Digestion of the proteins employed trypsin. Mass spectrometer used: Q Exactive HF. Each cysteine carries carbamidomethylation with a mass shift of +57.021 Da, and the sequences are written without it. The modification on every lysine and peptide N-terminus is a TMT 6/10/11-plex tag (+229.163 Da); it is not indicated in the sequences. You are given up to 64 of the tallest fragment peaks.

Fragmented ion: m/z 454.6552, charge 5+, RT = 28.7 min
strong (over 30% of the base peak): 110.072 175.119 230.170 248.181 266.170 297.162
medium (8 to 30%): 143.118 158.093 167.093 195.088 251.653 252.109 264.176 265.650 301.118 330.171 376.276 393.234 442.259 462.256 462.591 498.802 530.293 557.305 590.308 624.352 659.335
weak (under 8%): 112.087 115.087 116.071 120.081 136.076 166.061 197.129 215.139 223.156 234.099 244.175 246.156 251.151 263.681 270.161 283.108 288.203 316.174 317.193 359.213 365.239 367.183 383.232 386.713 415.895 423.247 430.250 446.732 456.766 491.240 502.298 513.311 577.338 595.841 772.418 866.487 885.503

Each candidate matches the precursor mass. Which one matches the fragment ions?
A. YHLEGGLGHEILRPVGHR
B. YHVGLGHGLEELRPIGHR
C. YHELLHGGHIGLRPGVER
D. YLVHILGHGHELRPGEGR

C, YHELLHGGHIGLRPGVER.

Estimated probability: 99%
Fragment matches: y1 at 175.12; y5 at 557.31; y8^2 at 442.26; y9^2 at 498.80; y11^2 at 595.84; y12^2 at 624.35; y13^3 at 462.26; b1 at 393.23; b2 at 530.29; b2^2 at 265.65; b3 at 659.34; b3^2 at 330.17; b4 at 772.42; b4^2 at 386.71; b5 at 885.50; y1-NH3 at 158.09; y8-NH3 at 866.49; a1 at 365.24; a2 at 502.30; int HG-CO at 167.09; int HG at 195.09; int LH-CO at 223.16; int LH at 251.15; int HGG at 252.11; imm(H) at 110.07; imm(R-NH3) at 112.09; imm(Y) at 136.08; cleaved tag at 230.17; y13^3 M+1 at 462.59